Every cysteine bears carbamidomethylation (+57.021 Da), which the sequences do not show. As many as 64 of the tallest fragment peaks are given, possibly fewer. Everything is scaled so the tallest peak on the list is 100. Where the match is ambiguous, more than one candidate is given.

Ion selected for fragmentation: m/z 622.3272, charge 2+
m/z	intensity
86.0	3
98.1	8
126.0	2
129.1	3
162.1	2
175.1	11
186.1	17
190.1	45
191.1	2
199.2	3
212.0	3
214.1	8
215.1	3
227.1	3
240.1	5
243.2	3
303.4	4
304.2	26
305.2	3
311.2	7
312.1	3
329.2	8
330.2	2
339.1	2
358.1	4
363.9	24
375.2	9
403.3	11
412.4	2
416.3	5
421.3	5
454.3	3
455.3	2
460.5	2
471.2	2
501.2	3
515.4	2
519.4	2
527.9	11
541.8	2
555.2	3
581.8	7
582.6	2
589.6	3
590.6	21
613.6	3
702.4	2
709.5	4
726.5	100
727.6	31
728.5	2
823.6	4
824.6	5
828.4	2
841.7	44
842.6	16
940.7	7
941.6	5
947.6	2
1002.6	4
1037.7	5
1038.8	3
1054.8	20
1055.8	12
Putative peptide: [Acetyl]-M[Oxidation]NVDPNVLKR
Confidence: near certain, 99%
Not ruled out: n/a
Molecular formula: C52H90N16O17S
Precursor error: +0.6 ppm
Backbone bonds with an ion: 8 of 9
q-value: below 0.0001
Source protein: Prohibitin (TGME49_233100, A0A125YWW4)
Protein positions: 1-10
Organism: Toxoplasma gondii
Order not shown by the fragments: P5-N6
Annotation: y(1) 175.1; y(2) 303.4; y(3) 416.3; y(4) 515.4; y(6) 726.5; y(6)++ 363.9; y(7) 841.7; y(7)++ 421.3; y(8) 940.7; y(9) 1054.8; y(9)++ 527.9; b(1) 190.1; b(2) 304.2; b(3) 403.3; b(7) 828.4; y(6)-NH3 709.5; y(7)-H2O 823.6; y(7)-NH3 824.6; y(9)-NH3 1037.7; b(4)-NH3 501.2; a(1) 162.1; a(3) 375.2; y(6) isotope 727.6; y(7) isotope 842.6; y(9)-NH3 isotope 1038.8; y(9) isotope 1055.8

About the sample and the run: The sample is from Toxoplasma gondii. Enzyme used for proteolysis: trypsin. Measurements were performed with Orbitrap Eclipse as the instrument. Fragment tolerance: 0.5 m/z.